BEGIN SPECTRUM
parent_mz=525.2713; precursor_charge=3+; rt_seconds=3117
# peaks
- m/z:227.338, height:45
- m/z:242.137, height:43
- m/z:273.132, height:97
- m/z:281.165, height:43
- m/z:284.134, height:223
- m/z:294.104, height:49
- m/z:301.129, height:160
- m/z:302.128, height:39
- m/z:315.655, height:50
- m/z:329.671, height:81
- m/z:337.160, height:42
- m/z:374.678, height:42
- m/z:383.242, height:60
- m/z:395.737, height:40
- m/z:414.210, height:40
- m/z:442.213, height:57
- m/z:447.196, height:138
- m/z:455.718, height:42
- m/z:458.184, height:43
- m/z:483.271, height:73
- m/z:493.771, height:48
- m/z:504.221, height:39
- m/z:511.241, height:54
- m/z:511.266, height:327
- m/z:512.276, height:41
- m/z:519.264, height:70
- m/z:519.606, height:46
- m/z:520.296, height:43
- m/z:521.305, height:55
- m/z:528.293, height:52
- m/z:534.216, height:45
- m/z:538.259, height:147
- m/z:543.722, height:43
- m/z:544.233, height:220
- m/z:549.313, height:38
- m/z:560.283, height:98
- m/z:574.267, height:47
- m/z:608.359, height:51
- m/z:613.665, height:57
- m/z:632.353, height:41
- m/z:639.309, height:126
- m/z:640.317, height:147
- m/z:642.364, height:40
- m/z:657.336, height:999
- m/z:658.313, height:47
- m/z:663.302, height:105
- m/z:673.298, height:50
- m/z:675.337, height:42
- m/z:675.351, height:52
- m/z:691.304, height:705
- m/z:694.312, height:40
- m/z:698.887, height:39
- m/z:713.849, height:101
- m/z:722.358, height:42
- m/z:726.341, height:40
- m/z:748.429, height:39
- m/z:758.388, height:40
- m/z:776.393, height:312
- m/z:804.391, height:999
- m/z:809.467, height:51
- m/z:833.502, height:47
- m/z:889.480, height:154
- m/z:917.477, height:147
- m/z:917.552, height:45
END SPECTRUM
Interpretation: EREEFLIPIYHQ
How sure: 99%
Molecular formula: C73H108N18O21 | Theoretical neutral mass: 1572.7936 Da | Error: -1.0 ppm | Taxon: Homo sapiens
Fragment ions:
273.132 → internal YH-CO
284.134 → y2
301.129 → internal YH
414.210 → internal IYH
447.196 → y3
511.266 → internal PIYH
519.264 → precursor-H2O³⁺
519.606 → precursor-NH3³⁺
544.233 → b4
560.283 → y4
640.317 → y5-NH3
657.336 → y5
673.298 → b5-H2O
691.304 → b5
776.393 → a6
804.391 → b6
889.480 → a7
917.477 → b7

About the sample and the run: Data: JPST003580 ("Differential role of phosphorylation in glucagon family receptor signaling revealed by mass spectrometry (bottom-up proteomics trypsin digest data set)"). The sample was sourced from Homo sapiens. Sample conditions: strain: FreeStyle 293-F; material: cells; treatment: glucagon (1-29); dose: 1 µM; time: 10 min. Proteins were cut into peptides with trypsin.